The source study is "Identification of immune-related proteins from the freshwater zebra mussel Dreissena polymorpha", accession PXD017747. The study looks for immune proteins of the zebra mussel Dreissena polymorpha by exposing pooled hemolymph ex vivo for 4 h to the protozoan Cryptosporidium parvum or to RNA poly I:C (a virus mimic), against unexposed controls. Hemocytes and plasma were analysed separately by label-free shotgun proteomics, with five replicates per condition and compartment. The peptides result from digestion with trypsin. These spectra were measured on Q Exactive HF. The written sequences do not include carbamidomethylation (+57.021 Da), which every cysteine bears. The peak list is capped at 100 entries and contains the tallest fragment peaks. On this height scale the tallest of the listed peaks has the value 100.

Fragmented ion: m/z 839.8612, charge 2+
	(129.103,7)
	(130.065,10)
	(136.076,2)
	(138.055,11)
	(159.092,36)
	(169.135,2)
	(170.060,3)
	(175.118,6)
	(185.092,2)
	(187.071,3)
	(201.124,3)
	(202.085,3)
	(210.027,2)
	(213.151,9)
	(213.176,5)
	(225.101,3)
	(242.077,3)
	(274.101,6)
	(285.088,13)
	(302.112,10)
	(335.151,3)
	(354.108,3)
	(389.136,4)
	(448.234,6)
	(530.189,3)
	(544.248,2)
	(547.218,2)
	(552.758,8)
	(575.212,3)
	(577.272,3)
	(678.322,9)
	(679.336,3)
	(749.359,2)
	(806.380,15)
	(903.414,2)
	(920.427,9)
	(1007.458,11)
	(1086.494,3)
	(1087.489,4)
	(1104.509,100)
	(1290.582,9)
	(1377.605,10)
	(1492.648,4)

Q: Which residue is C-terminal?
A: Arginine [R].

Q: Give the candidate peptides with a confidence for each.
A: WDSGEPSNGATELCR
Match confidence: 0.99

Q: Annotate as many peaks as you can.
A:
y10 1104.509
immonium W 159.092
y7 806.380
y9 1007.458
y13 1377.605
b2 302.112
y5 678.322
y8 920.427
y12 1290.582
y10²⁺ 552.758
y1 175.118
y3 448.234
internal-SGE 274.101
y10-NH3 1087.489
y14 1492.648
internal-GE 187.071
y4 577.272
y2 335.151
y10-H2O 1086.494
b5 575.212
internal-PS 185.092
y10-NH3²⁺ 544.248
y8-NH3 903.414
y6 749.359
a5 547.218

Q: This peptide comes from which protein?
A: C-type lectin domain-containing protein (DPMN_135408, A0A9D4G1U8), residues 227 to 241.

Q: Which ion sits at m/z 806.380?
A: The ion y7 accounts for m/z 806.380: the last 7 residues (GATELCR), charge 1+.

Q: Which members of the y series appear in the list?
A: y1, y2, y3, y4, y5, y6, y7, y8, y9, y10, y12, y13 and y14.

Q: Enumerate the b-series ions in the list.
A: b2 and b5.